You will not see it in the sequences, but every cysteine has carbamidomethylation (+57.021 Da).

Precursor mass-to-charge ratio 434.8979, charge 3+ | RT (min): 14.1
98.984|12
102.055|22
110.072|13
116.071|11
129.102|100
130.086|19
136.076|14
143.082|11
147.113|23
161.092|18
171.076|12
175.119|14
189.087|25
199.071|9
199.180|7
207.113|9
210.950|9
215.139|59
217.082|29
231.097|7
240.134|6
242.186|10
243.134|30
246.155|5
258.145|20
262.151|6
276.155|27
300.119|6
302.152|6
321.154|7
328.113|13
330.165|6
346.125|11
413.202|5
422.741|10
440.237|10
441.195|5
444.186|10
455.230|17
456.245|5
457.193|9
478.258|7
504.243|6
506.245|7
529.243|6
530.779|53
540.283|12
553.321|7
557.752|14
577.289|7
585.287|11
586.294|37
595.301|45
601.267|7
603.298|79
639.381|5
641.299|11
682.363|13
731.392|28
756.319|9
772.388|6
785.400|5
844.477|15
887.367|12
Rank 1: IESEIKPTEEK
Match probability: 99%
Modifications: none
Error: +0.3 ppm
Matched intensity: 69%
Bonds covered: 9 of 10
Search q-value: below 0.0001
Organism: Nezara viridula
Observed mass: 1301.672 Da
Residues the ladder does not order: T8-E9
Fragment assignments:
y1 147.113
y2 276.155
y4 506.245
y5 603.298
y5^2 302.152
y6 731.392
y7 844.477
y7^2 422.741
y9^2 530.779
y10^2 595.301
b2 243.134
b3 330.165
y1-H2O 129.102
y1-NH3 130.086
y2-H2O 258.145
y5-H2O 585.287
y8-H2O^2 478.258
y10-H2O^2 586.294
b4-H2O 441.195
a2 215.139
int ES-CO 189.087
int ES-H2O 199.071
int ES 217.082
int TE 231.097
int IK 242.186
int ESE-H2O 328.113
int ESE 346.125
int KPTE 456.245
int PTEE 457.193
E immonium 102.055

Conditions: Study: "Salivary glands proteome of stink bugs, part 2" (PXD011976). The sample was sourced from Nezara viridula. Salivary glands from four mature females dissected, crushed and sonicated in extraction buffer; reduced, alkylated, cleaned up with a 2D Clean-Up Kit, digested in solution with trypsin; LC-MS/MS on Q Exactive Plus, positive ion mode. Digestion protease: trypsin. Source instrument: Q Exactive Plus.